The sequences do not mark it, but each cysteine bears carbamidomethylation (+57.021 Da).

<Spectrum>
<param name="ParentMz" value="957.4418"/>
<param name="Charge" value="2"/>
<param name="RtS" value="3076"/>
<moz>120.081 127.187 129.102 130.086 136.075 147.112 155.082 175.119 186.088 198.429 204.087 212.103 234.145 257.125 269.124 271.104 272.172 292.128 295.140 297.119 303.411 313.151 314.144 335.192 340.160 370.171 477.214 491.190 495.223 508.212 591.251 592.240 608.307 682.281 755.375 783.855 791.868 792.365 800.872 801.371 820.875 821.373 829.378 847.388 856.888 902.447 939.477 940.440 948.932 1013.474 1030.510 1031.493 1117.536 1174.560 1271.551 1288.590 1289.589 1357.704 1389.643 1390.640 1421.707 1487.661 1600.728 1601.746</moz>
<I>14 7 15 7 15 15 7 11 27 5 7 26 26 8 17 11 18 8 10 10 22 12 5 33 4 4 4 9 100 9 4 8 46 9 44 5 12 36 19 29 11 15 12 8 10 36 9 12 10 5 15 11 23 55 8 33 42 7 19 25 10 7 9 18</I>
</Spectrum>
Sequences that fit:
- ANAGPNTNGSQFFICTSK: 99%
PTMs: only the fixed ones
Calculated mass: 1912.8738 Da
Precursor mass error: -2.5 ppm
Bond coverage: 15 of 17
Protein match: Peptidyl-prolyl cis-trans isomerase (AWC38_SpisGene14120, A0A2B4RXU3)
Neutral mass: 1912.869 Da
Cleavage: one end was not made by the enzyme
Order not shown by the fragments: A1-N2, P5-N6
Fragment assignments: 120.081 F immonium | 129.102 y1-H2O | 130.086 y1-NH3 | 147.112 y1 | 155.082 internal GP | 186.088 b2 | 212.103 internal PN | 234.145 y2 | 257.125 b3 | 269.124 internal GPN | 295.140 internal PNT-H2O | 297.119 b4-NH3 | 313.151 internal PNT | 314.144 b4 | 335.192 y3 | 340.160 internal NAGP | 370.171 internal GPNT | 477.214 y4-H2O | 495.223 y4 | 508.212 b6-NH3 | 608.307 y5 | 755.375 y6 | 791.868 y14-H2O^2 | 792.365 y14-NH3^2 | 800.872 y14^2 | 801.371 y14^2 isotope | 820.875 y15-NH3^2 | 821.373 y15-NH3^2 isotope | 829.378 y15^2 | 902.447 y7 | 948.932 p-NH3^2 | 1013.474 y8-NH3 | 1030.510 y8 | 1117.536 y9 | 1174.560 y10 | 1288.590 y11 | 1289.589 y11 isotope | 1389.643 y12 | 1390.640 y12 isotope | 1600.728 y14

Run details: Proteolysis was carried out with trypsin. The data were collected using HCD fragmentation.